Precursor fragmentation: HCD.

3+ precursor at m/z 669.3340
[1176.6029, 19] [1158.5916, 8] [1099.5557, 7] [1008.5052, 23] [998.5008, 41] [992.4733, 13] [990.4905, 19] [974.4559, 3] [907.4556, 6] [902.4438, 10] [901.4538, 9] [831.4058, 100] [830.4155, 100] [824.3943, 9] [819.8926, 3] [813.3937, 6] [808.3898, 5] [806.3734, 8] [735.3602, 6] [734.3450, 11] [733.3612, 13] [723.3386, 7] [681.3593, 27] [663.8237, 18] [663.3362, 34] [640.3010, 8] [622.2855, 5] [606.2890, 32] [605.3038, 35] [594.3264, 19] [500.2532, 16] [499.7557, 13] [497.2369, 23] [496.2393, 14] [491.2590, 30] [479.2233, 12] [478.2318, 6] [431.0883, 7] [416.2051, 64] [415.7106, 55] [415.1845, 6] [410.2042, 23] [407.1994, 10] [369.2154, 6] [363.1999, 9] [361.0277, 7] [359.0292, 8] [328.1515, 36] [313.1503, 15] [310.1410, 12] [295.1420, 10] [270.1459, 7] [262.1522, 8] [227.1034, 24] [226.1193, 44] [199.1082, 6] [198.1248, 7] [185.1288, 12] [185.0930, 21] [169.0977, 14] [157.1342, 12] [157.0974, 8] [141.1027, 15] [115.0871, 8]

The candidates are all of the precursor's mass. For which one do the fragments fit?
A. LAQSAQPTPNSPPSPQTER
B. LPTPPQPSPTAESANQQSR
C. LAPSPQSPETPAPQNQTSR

Answer: C (LAPSPQSPETPAPQNQTSR).

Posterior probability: 0.90
Peak labels:
141.10,internal AP-28
157.10,internal PS-28
157.13,a2
169.10,internal AP
185.09,internal PS
185.13,b2
198.12,internal PQ-28
199.11,internal TP
226.12,internal PQ
227.10,internal PE
262.15,y2
270.15,internal TPA
295.14,internal SPQ-18
310.14,internal PET-18
313.15,internal SPQ
328.15,internal PET
363.20,y3
369.22,b4
407.20,y7-17(2+)
410.20,internal PSPQ
415.18,internal SPET
415.71,y7(2+)
491.26,y4
496.24,internal PETPA
497.24,internal PSPQS
499.76,y9(2+)
594.33,b6
605.30,y5
606.29,y11-17(2+)
640.30,internal PQSPET
681.36,b7
733.36,y6
813.39,y7-17
830.42,y7
901.45,y8
902.44,y17-18(2+)
907.46,b9
990.49,b10-18
998.50,y9
1008.51,b10
1099.56,y10
1158.59,b12-18
1176.60,b12